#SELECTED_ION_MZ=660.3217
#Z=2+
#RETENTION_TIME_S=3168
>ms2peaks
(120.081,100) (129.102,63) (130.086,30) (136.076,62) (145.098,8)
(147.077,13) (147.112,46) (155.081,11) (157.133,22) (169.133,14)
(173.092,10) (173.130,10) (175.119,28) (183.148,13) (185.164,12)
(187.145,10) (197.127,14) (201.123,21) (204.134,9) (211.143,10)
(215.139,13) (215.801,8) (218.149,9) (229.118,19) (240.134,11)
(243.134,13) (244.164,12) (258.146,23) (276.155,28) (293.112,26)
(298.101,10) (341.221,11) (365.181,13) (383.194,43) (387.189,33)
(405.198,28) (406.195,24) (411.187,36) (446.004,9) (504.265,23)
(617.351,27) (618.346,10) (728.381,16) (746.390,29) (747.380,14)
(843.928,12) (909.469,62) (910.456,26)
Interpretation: [Gln->pyro-Glu]-QDAIYELVEEK
Confidence in the match: 99%
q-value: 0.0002
Observed mass: 1318.629 Da
Fragment annotation: 147.112 y1 | 276.155 y2 | 405.198 y3 | 504.265 y4 | 617.351 y5 | 746.390 y6 | 909.469 y7 | 298.101 b3 | 411.187 b4 | 129.102 y1-H2O | 130.086 y1-NH3 | 258.146 y2-H2O | 387.189 y3-H2O | 728.381 y6-H2O | 365.181 y6-NH3++ | 383.194 a4 | 201.123 internal VE-CO | 215.139 internal EL-CO | 229.118 internal VE | 243.134 internal EL | 293.112 internal YE | 406.195 internal IYE | 136.076 Y immonium

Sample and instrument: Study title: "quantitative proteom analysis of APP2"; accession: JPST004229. In terms of species, the sample is from Arabidopsis thaliana. Cleaved with trypsin. The peptide ions were fragmented by HCD; the mass spectrometer was Orbitrap Exploris 480.